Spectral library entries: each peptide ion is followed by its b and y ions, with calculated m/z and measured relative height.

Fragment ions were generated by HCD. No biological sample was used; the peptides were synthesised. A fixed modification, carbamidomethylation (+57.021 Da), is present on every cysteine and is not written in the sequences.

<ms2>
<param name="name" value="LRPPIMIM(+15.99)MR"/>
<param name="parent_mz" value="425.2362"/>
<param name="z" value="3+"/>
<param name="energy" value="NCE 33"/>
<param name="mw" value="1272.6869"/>
<MZ>175.119 232.653 270.192 283.643 306.159 367.245 453.195 464.298 550.295 566.279 577.382 697.319 708.423</MZ>
<rel_int>420 178 484 79 226 999 313 61 162 301 620 348 154</rel_int>
<ann>"y1" "b4(2+)" "b2" "y4(2+)" "y2" "b3" "y3" "b4" "b9(2+)" "y4" "b5" "y5" "b6"</ann>
</ms2>

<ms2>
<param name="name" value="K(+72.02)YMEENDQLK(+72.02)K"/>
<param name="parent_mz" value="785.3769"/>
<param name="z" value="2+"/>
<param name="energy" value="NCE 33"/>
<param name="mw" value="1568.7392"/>
<MZ>147.113 347.229 364.187 460.313 495.227 588.372 703.398 817.441 946.484 1075.527 1206.567 1369.630</MZ>
<rel_int>360 435 561 181 298 156 78 198 252 433 999 271</rel_int>
<ann>"y1" "y2" "b2" "y3" "b3" "y4" "y5" "y6" "y7" "y8" "y9" "y10"</ann>
</ms2>

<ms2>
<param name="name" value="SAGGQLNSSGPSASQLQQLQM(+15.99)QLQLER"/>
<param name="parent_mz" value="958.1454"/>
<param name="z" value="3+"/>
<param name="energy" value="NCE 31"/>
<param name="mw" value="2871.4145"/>
<MZ>159.076 175.119 216.098 273.119 304.162 401.178 417.246 531.274 545.304 587.816 628.305 651.845 658.388 715.337 772.417 786.447 836.446 879.962 915.481 933.482 958.997 1007.523 1043.475 1061.541 1079.550 1114.512 1174.625 1180.087 1302.683 1329.603 1430.742 1442.687 1543.826 1570.746</MZ>
<rel_int>281 692 270 68 345 296 551 114 416 28 118 47 231 45 14 301 59 87 31 137 999 9 62 376 131 15 360 71 248 39 44 53 105 14</rel_int>
<ann>"b2" "y1" "b3" "b4" "y2" "b5" "y3" "y8(2+)" "y4" "y9(2+)" "b7" "y10(2+)" "y5" "b8" "y12(2+)" "y6" "y13(2+)" "y14(2+)" "y15(2+)" "y7" "y16(2+)" "y17(2+)" "b12" "y8" "y19(2+)" "b13" "y9" "y21(2+)" "y10" "b15" "y11" "b16" "y12" "b17"</ann>
</ms2>

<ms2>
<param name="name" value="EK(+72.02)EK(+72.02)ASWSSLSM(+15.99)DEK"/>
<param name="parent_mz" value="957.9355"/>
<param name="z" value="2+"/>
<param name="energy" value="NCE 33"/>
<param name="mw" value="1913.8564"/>
<MZ>147.113 276.155 330.166 391.182 459.209 538.218 625.250 738.334 825.366 912.398 1098.477 1185.509 1256.546 1456.662 1585.705</MZ>
<rel_int>224 179 999 180 291 199 637 127 309 489 360 756 460 156 125</rel_int>
<ann>"y1" "y2" "b2" "y3" "b3" "y4" "y5" "y6" "y7" "y8" "y9" "y10" "y11" "y12" "y13"</ann>
</ms2>

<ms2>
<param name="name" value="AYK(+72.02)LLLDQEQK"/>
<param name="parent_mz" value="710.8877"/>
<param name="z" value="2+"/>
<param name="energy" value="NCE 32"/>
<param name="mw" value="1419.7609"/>
<MZ>147.113 235.108 275.171 324.153 404.214 435.224 437.237 532.273 548.308 593.838 647.299 661.392 675.369 760.384 774.476 873.468 889.503 986.552 1017.562 1146.604 1186.668 1349.731</MZ>
<rel_int>123 184 155 12 86 999 5 190 157 68 349 67 14 488 15 711 5 622 1 1 174 5</rel_int>
<ann>"y1" "b2" "y2" "y5(2+)" "y3" "b3" "y7(2+)" "y4" "b4" "y9(2+)" "y5" "b5" "y10(2+)" "y6" "b6" "y7" "b7" "y8" "b8" "b9" "y9" "y10"</ann>
</ms2>

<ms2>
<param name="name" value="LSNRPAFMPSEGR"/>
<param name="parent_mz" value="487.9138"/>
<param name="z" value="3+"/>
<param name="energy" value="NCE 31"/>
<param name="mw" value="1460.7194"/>
<MZ>175.119 181.095 201.123 232.140 273.138 320.182 338.658 361.183 393.716 448.215 459.237 496.237 545.268 631.309 639.357 674.825 676.308 786.426 823.377 917.466 991.467</MZ>
<rel_int>849 6 761 174 470 51 19 28 80 195 63 10 999 102 127 166 68 440 26 139 16</rel_int>
<ann>"y1" "y3(2+)" "b2" "y2" "y5(2+)" "b6(2+)" "y6(2+)" "y3" "b7(2+)" "y4" "b8(2+)" "y9(2+)" "y5" "y11(2+)" "b6" "y12(2+)" "y6" "b7" "y7" "b8" "y9"</ann>
</ms2>

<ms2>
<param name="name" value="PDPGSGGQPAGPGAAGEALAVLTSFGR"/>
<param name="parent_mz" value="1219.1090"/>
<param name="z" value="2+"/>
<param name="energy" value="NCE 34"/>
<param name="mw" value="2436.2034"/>
<MZ>175.119 213.087 232.140 367.161 379.209 454.193 466.241 511.215 567.289 568.236 680.373 696.295 758.910 779.441 787.420 850.478 864.385 871.465 921.406 963.562 1034.599 1113.069 1146.517 1163.642 1220.663 1291.700 1362.738 1419.759 1516.812 1573.833 1644.870 1741.923 1927.003 1984.025</MZ>
<rel_int>119 100 83 63 73 55 99 40 174 30 266 466 49 160 43 183 101 225 89 113 149 438 38 54 343 288 104 78 422 505 59 999 40 43</rel_int>
<ann>"y1" "b2" "y2" "b4" "y3" "b5" "y4" "b6" "y5" "b7" "y6" "b8" "y16(2+)" "y7" "y17(2+)" "y8" "b10" "y19(2+)" "b11" "y9" "y10" "y25(2+)" "b14" "y11" "y12" "y13" "y14" "y15" "y16" "y17" "y18" "y19" "y21" "y22"</ann>
</ms2>

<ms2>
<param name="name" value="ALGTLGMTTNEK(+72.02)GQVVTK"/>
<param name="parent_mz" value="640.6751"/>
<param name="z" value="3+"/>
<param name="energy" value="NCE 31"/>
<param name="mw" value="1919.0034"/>
<MZ>147.113 185.128 223.652 242.150 248.160 343.198 347.229 416.250 446.297 456.282 480.772 537.793 574.356 631.377 644.344 673.835 787.398 831.493 836.932 960.536 1074.579 1089.525 1175.627 1276.674 1289.641</MZ>
<rel_int>496 659 14 241 335 70 202 216 108 15 43 13 31 999 49 19 18 201 76 91 45 33 77 91 7</rel_int>
<ann>"y1" "b2" "y4(2+)" "b3" "y2" "b4" "y3" "y7(2+)" "y4" "b5" "y8(2+)" "y9(2+)" "y5" "y6" "b7" "b13(2+)" "b15(2+)" "y7" "b16(2+)" "y8" "y9" "b11" "y10" "y11" "b12"</ann>
</ms2>

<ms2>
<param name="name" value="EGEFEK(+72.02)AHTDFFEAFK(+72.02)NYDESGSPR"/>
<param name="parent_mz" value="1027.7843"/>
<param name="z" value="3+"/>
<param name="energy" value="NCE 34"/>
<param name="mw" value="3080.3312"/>
<MZ>175.119 187.071 272.172 316.114 359.204 416.225 503.257 632.300 747.327 863.378 910.390 1024.433 1216.512 1224.549 1363.580 1371.618 1442.655 1510.649 1571.697 1639.691 1710.728</MZ>
<rel_int>321 83 262 82 69 106 231 354 396 56 483 999 129 523 103 237 148 94 101 89 64</rel_int>
<ann>"y1" "b2" "y2" "b3" "y3" "y4" "y5" "y6" "y7" "b7" "y8" "y9" "b10" "y10" "b11" "y11" "y12" "b12" "y13" "b13" "b14"</ann>
</ms2>

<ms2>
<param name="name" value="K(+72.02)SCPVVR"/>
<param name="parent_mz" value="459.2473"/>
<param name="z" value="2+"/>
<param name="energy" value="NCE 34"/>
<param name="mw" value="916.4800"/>
<MZ>175.119 235.658 274.187 288.155 373.256 470.309</MZ>
<rel_int>449 39 88 144 75 999</rel_int>
<ann>"y1" "y4(2+)" "y2" "b2" "y3" "y4"</ann>
</ms2>

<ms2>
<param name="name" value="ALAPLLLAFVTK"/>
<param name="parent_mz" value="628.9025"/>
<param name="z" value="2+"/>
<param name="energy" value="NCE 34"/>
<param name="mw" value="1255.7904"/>
<MZ>147.113 185.128 248.160 256.166 347.229 353.218 466.302 494.297 501.323 536.842 565.334 579.386 678.419 791.503 904.587 1001.639 1072.677</MZ>
<rel_int>95 999 219 177 126 21 25 217 427 31 362 47 538 893 475 670 214</rel_int>
<ann>"y1" "b2" "y2" "b3" "y3" "b4" "b5" "y4" "y9(2+)" "y10(2+)" "y5" "b6" "y6" "y7" "y8" "y9" "y10"</ann>
</ms2>

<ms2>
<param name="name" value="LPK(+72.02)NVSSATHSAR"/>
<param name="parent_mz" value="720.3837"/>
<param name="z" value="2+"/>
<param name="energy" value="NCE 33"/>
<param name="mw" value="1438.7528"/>
<MZ>175.119 411.260 663.842 729.364 816.396 915.464 1029.507 1229.623</MZ>
<rel_int>325 140 999 223 778 344 570 236</rel_int>
<ann>"y1" "b3" "y12(2+)" "y7" "y8" "y9" "y10" "y11"</ann>
</ms2>

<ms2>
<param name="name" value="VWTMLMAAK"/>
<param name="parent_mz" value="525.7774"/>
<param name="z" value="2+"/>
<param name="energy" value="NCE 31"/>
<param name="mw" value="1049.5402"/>
<MZ>147.113 218.150 286.155 289.187 332.680 387.203 420.228 476.243 518.243 533.312 664.352 765.400 951.479</MZ>
<rel_int>297 122 350 272 37 88 423 72 21 220 390 999 210</rel_int>
<ann>"y1" "y2" "b2" "y3" "y6(2+)" "b3" "y4" "y8(2+)" "b4" "y5" "y6" "y7" "y8"</ann>
</ms2>

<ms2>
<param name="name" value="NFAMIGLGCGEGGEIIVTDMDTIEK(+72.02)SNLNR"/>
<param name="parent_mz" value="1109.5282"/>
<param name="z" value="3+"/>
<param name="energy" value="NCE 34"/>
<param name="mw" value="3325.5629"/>
<MZ>175.119 262.119 289.162 302.164 333.156 402.246 464.196 516.289 577.280 603.321 631.323 634.302 747.386 803.437 932.480 1045.564 1146.611 1261.638 1392.679 1507.706 1608.753 1707.822</MZ>
<rel_int>450 634 274 42 874 187 372 307 151 710 107 154 152 513 999 261 389 357 234 361 327 242</rel_int>
<ann>"y1" "b2" "y2" "y5(2+)" "b3" "y3" "b4" "y4" "b5" "y5" "y10(2+)" "b6" "b7" "y6" "y7" "y8" "y9" "y10" "y11" "y12" "y13" "y14"</ann>
</ms2>